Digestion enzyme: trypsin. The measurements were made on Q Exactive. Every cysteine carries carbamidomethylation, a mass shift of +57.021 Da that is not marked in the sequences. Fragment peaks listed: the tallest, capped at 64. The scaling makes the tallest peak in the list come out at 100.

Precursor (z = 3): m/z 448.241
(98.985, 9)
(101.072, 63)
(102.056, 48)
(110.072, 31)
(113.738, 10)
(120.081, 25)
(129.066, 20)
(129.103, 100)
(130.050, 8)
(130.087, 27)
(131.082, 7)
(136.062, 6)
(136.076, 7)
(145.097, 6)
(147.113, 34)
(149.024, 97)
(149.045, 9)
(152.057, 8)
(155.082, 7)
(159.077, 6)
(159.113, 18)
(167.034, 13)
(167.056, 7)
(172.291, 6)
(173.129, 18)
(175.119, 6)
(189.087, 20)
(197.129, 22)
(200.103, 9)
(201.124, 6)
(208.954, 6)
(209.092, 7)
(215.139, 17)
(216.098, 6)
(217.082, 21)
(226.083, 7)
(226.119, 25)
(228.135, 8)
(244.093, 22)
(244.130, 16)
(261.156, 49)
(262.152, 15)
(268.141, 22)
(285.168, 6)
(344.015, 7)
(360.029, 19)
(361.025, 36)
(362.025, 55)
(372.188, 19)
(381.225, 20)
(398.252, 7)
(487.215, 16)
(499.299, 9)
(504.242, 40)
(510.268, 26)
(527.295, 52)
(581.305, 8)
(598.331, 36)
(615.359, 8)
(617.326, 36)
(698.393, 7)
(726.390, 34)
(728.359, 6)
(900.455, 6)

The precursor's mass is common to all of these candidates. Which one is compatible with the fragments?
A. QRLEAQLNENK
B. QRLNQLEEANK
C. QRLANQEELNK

The answer is QRLEAQLNENK, option A. Matching the b and y ions to the spectrum gives 10 for A, 5 for B and 5 for C.

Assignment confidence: very high, 99%
Peaks accounted for:
mz,ion
101.072,a1
102.056,Imm-E
129.103,y1-H2O
130.087,y1-NH3
131.082,y2 2+
147.113,y1
244.130,y2-NH3
261.156,y2
268.141,b2-NH3
285.168,b2
372.188,y3-H2O
381.225,b3-NH3
398.252,b3
487.215,y4-NH3
499.299,a4
504.242,y4
510.268,b4-NH3
527.295,b4
581.305,b5-NH3
598.331,b5
617.326,y5
698.393,a6
726.390,b6
728.359,y6-NH3